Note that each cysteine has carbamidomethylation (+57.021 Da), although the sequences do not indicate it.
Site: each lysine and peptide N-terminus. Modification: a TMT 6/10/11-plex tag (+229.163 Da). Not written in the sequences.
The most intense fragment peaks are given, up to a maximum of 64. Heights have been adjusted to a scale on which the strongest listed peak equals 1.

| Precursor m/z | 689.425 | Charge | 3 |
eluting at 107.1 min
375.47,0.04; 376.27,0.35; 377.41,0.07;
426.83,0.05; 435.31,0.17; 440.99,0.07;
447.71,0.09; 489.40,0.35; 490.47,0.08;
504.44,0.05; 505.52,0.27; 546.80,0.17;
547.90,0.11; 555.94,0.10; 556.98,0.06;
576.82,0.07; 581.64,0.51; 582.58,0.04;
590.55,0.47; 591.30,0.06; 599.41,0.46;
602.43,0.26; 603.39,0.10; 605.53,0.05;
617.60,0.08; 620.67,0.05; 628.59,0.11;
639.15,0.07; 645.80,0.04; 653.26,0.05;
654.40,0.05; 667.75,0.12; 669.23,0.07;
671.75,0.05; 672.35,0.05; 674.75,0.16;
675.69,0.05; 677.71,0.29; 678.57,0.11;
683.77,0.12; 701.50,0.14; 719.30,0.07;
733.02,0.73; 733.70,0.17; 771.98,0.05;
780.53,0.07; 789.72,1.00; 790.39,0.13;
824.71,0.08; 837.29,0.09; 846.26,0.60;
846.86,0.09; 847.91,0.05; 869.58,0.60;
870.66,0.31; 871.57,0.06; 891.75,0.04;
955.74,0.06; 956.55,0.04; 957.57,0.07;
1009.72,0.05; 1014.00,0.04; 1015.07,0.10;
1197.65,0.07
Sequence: TIHSVLETSPAVLLK [secure]
PTMs: only the fixed ones
Molecular formula: C89[13C]8H166N20[15N]2O26
Monoisotopic mass: 2065.2553 Da
Share of listed intensity explained: 63%
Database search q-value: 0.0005
Neutral mass: 2065.253 Da
Ions assigned:
376.27,y1
377.41,y1 isotope
435.31,y6++
489.40,y2
490.47,y2 isotope
505.52,b7++
546.80,b8-H2O++
555.94,b8++
590.55,b9-H2O++
599.41,b9++
602.43,y3
603.39,y3 isotope
701.50,y4
733.02,b12++
789.72,b13++
837.29,b14-H2O++
846.26,b14++
869.58,y6
870.66,y6 isotope
1009.72,b7
1197.65,b9

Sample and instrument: Species sampled: Homo sapiens. Sample conditions: fraction: 2. The protein sample was treated with trypsin for digestion. Instrument: Orbitrap Fusion Lumos, CID. The fragment scans are low resolution (about ±0.5 m/z).